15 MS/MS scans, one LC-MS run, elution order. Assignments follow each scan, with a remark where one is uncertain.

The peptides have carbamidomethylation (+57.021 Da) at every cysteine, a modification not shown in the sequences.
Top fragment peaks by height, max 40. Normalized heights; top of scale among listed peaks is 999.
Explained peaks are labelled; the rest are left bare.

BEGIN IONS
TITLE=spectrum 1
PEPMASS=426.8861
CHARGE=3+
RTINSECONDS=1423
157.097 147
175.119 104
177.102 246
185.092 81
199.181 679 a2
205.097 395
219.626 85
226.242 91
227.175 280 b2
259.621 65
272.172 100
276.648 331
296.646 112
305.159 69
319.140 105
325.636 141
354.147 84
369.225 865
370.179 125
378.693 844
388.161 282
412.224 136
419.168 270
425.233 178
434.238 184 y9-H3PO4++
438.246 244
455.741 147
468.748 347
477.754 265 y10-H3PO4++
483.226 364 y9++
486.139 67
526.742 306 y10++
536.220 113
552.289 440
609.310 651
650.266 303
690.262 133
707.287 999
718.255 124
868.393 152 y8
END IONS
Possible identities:
1. IISPGGNTS(+79.97)PKK (confidence 80%)
2. IISPGGNT(+79.97)SPKK (confidence 5%)
Localization is not certain.
Taxon: Arabidopsis thaliana

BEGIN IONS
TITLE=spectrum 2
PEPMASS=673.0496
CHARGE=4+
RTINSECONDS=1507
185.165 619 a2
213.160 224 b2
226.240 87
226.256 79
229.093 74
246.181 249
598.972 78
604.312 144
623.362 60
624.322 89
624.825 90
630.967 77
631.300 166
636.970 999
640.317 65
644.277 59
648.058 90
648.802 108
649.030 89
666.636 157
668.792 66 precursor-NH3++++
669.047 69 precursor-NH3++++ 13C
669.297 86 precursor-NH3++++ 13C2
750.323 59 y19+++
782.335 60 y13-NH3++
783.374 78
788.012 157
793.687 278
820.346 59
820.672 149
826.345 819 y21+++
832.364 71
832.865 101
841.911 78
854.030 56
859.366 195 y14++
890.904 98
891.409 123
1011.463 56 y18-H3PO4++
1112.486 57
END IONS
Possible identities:
1. IVNNEETTAHESES(+79.97)LKGDNHQEK (confidence 30%)
2. IVNNEETTAHES(+79.97)ESLKGDNHQEK (confidence 25%)
3. something else (confidence 45%)
Localization is not certain.

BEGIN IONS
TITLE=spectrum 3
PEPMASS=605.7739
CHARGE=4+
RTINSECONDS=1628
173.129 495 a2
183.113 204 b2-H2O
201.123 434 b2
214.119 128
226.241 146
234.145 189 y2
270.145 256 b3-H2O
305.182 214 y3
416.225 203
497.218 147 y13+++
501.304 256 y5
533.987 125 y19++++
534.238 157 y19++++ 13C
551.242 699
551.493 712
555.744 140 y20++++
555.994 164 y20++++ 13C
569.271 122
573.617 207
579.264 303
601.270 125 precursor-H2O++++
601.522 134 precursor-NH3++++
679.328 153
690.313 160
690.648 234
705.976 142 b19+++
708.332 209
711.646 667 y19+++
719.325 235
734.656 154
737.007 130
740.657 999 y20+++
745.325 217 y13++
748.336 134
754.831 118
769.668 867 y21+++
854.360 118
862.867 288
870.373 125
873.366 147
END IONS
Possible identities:
1. LSSPSDKDTPSM(+15.99)NTM(+15.99)KS(+79.97)PVASK (confidence 70%)
2. LSSPSDKDTPS(+79.97)M(+15.99)NTM(+15.99)KSPVASK (confidence 10%)
3. something else (confidence 20%)
Localization is not certain.

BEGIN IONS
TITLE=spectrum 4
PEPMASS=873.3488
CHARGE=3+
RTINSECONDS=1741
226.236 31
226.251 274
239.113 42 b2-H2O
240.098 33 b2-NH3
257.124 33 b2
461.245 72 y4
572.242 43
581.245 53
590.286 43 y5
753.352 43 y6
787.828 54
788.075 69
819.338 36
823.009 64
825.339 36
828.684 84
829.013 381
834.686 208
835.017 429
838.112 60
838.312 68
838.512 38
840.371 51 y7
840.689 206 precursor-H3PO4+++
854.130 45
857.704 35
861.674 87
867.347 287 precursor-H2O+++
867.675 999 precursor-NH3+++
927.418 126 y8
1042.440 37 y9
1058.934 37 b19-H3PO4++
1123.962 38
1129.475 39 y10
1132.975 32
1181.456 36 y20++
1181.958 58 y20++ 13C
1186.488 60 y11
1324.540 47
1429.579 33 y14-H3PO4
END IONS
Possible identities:
1. QQFFEHHHS(+79.97)SSGSDSSYEGQTR (confidence 40%)
2. QQFFEHHHSS(+79.97)SGSDSSYEGQTR (confidence 30%)
3. QQFFEHHHSSS(+79.97)GSDSSYEGQTR (confidence 25%)
Localization is not certain.

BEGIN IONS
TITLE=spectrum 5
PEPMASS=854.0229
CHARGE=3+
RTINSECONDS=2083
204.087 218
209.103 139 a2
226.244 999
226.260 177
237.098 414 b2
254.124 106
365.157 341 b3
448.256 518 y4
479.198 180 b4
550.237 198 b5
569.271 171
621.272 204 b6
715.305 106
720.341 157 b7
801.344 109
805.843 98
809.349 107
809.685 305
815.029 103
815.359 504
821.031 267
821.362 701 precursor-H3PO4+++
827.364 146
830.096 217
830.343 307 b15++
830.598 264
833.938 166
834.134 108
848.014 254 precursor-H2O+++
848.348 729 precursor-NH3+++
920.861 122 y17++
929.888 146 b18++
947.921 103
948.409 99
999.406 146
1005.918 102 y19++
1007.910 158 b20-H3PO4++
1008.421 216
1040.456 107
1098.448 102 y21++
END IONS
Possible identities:
1. (+42.01)-GHQNAAVSENQNHDDGAASS(+79.97)PGFK (confidence 70%)
2. (+42.01)-GHQNAAVSENQNHDDGAAS(+79.97)SPGFK (confidence 20%)
Localization is not certain.

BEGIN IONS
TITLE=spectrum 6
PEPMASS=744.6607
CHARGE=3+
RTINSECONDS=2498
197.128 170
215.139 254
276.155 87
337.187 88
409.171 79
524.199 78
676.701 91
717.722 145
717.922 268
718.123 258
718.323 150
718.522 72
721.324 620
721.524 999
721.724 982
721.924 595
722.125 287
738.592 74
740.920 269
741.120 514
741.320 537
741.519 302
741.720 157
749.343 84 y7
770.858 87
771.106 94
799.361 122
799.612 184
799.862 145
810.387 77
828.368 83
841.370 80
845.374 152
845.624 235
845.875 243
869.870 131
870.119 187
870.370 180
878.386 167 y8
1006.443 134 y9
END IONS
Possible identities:
1. LKTES(+79.97)SSADNIQEDDGSSLR (confidence 20%)
2. LKTESSS(+79.97)ADNIQEDDGSSLR (confidence 15%)
3. LKTESS(+79.97)SADNIQEDDGSSLR (confidence 15%)
4. LKT(+79.97)ESSSADNIQEDDGSSLR (confidence 10%)
5. something else (confidence 40%)
Localization is not certain.

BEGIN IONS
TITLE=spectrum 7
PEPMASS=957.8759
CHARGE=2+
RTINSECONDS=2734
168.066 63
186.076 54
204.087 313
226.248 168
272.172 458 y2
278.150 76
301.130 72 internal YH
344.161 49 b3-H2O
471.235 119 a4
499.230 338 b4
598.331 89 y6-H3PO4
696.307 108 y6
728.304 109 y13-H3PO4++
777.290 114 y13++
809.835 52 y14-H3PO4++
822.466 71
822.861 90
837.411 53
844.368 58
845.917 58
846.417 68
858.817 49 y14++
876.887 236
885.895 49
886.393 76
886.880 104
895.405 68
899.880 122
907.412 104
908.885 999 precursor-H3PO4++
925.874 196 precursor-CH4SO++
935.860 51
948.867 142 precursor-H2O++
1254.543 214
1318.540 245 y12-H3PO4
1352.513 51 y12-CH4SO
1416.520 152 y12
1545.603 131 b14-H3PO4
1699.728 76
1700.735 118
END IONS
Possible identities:
1. TPYHPMM(+15.99)DDDGSLS(+79.97)PR (confidence 60%)
2. TPYHPM(+15.99)MDDDGSLS(+79.97)PR (confidence 30%)
Localization is not certain.

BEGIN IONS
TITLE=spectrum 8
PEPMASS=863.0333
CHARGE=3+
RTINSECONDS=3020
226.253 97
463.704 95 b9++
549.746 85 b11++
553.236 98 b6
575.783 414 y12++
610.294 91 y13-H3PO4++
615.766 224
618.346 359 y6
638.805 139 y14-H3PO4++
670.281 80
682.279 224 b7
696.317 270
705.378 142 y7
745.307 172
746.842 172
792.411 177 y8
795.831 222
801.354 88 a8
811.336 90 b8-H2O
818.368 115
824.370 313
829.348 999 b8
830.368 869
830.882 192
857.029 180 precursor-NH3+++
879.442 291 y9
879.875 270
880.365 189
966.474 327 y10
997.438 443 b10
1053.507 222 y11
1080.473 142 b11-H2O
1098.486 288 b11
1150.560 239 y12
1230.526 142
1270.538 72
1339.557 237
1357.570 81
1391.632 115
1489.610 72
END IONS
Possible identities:
1. AGATHDEFPATNGS(+79.97)PSSSSSPSSSIK picked at isotope +1 (confidence 90%)
Elemental formula: C103H161N30O46P; Order not shown by the fragments: A1-D6, N12-S14, P21-K26

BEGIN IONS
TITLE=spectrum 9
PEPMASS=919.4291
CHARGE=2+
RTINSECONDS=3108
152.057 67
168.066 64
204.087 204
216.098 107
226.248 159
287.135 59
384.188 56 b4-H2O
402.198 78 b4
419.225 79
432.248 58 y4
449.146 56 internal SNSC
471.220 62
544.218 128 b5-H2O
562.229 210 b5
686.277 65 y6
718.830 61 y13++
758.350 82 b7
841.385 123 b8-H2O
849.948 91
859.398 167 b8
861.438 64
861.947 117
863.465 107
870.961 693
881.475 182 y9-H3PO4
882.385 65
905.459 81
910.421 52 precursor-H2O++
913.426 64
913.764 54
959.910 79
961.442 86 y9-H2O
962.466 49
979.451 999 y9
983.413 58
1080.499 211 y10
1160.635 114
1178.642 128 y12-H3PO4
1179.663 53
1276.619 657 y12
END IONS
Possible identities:
1. ISNSCPVTPPVSS(+79.97)PTSK (confidence 60%)
2. ISNSCPVTPPVS(+79.97)SPTSK (confidence 25%)
3. ISNSCPVTPPVSSPTS(+79.97)K (confidence 5%)
Localization is not certain.
Taxon: Arabidopsis thaliana

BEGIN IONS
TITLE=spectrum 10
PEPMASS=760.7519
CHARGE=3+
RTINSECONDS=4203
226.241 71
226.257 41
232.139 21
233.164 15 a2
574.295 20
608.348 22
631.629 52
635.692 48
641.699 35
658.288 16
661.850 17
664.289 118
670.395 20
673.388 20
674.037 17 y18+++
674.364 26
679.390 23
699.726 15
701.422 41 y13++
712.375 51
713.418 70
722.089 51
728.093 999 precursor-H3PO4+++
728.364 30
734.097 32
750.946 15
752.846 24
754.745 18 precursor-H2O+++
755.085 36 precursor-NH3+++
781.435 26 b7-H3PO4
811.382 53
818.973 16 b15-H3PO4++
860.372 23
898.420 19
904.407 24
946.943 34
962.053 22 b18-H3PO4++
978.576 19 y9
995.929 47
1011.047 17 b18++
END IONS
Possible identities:
1. IFPRPTS(+79.97)GPLRPVVHGQTLK (confidence 50%)
2. IFPRPT(+79.97)SGPLRPVVHGQTLK (confidence 10%)
3. something else (confidence 40%)
Localization is not certain.

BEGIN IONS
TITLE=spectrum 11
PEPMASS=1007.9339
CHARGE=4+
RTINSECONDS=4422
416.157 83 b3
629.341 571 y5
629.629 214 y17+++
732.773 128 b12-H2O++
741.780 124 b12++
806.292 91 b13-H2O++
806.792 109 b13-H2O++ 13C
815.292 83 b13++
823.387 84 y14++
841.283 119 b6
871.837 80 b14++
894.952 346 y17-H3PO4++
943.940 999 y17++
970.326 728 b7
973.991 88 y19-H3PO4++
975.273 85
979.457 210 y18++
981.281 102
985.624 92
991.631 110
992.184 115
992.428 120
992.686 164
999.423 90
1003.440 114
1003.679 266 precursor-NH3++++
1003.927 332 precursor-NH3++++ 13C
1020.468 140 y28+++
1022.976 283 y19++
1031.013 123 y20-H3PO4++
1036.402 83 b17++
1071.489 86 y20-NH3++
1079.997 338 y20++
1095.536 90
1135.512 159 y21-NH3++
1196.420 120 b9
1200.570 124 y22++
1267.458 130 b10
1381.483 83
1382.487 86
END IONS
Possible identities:
1. DHYDM(+15.99)YEPEANTM(+15.99)LQNSAPGSPFHPAGSRS(+79.97)PPPYR (confidence 65%)
2. DHYDM(+15.99)YEPEANTM(+15.99)LQNSAPGSPFHPAGS(+79.97)RSPPPYR (confidence 15%)
3. DHYDM(+15.99)YEPEANTM(+15.99)LQNSAPGS(+79.97)PFHPAGSRSPPPYR (confidence 10%)
Localization is not certain.

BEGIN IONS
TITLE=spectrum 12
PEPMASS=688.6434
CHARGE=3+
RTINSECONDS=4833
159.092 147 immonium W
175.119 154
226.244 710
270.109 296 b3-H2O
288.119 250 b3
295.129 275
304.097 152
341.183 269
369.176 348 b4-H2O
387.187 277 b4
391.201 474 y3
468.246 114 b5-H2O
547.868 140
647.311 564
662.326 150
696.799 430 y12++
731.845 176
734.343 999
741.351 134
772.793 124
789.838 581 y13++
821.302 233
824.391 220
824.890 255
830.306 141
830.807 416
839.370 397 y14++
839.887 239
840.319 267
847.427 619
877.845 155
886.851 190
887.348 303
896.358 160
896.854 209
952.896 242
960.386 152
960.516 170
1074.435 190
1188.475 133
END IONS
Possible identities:
1. ESAVVWGSS(+79.97)PDHLEVPM(+15.99)K (confidence 70%)
2. ESAVVWGS(+79.97)SPDHLEVPM(+15.99)K (confidence 20%)
Localization is not certain.
Probable co-eluting peptide: MHFHDCFVQGCDGSILISGANTER [z=4] - y1 175.119, y6 647.311, y7 734.343, y8 847.427, y9 960.516, b8 1074.435

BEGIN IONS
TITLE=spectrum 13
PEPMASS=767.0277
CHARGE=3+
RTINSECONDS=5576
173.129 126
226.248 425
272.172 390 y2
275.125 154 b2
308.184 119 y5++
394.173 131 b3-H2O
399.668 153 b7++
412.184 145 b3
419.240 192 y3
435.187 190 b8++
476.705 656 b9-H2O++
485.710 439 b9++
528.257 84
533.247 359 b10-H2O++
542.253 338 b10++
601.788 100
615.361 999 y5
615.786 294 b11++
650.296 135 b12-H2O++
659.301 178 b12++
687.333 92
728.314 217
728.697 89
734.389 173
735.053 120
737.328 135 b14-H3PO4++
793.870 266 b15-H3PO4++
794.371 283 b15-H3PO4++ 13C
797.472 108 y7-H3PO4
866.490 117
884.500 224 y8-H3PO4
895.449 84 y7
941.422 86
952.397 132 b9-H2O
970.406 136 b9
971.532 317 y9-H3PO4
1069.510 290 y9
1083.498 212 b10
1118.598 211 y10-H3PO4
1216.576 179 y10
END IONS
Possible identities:
1. HHHPSSDATLFSSS(+79.97)LPVFPR (confidence 95%)
Elemental formula: C100H148N29O32P; Error: +1.3 ppm; Order not shown by the fragments: P4-D7, S14-L15, P16-V17, P19-R20

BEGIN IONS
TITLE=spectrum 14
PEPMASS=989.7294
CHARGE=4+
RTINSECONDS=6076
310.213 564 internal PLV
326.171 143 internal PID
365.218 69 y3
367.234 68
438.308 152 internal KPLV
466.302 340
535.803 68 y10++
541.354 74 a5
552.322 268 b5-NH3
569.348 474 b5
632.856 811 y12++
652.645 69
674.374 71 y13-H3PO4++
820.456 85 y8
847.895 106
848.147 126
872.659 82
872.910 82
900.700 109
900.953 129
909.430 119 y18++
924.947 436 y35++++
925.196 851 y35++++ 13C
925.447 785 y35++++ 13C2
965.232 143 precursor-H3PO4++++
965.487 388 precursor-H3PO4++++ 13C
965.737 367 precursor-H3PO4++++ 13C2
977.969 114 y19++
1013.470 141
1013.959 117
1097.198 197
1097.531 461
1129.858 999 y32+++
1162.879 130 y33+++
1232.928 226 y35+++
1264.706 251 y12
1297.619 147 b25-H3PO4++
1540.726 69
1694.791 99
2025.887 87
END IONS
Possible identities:
1. MKPLVPIDYSTEEQEAVAHGGSGNT(+79.97)PPHLALAAEFAK (confidence 70%)
2. MKPLVPIDYSTEEQEAVAHGGS(+79.97)GNTPPHLALAAEFAK (confidence 15%)
Localization is not certain.

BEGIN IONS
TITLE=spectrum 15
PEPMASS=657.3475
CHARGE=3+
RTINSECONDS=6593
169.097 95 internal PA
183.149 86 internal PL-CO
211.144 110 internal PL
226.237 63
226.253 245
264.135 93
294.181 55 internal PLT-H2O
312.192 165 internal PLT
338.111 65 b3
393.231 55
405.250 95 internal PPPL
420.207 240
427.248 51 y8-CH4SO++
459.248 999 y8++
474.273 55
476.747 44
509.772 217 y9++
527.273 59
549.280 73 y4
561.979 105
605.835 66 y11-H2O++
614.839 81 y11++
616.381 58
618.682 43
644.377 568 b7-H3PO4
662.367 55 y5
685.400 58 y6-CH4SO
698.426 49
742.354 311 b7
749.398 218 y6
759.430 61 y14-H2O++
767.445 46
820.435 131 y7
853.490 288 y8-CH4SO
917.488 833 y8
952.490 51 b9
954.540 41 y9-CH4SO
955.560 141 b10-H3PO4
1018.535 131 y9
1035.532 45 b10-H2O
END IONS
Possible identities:
1. VAS(+79.97)PPPLPLTPASLM(+15.99)NLR (confidence 90%)
Elemental formula: C85H145N22O27PS; Error: +5.0 ppm; Order not shown by the fragments: V1-S3, P4-L7, P8-L9, M15-R18

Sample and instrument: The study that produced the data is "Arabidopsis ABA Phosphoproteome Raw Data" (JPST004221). This sample is of Arabidopsis thaliana origin. Conditions of this sample: strain: Col-0; genotype: wild type; material: shoot; treatment: abscisic acid (ABA); dose: 50 µM; time: 90 min; extract: phosphopeptide enrichment (HAMMOC). The peptides result from digestion with trypsin. Mass spectrometer: Q Exactive. Fragmentation method: HCD.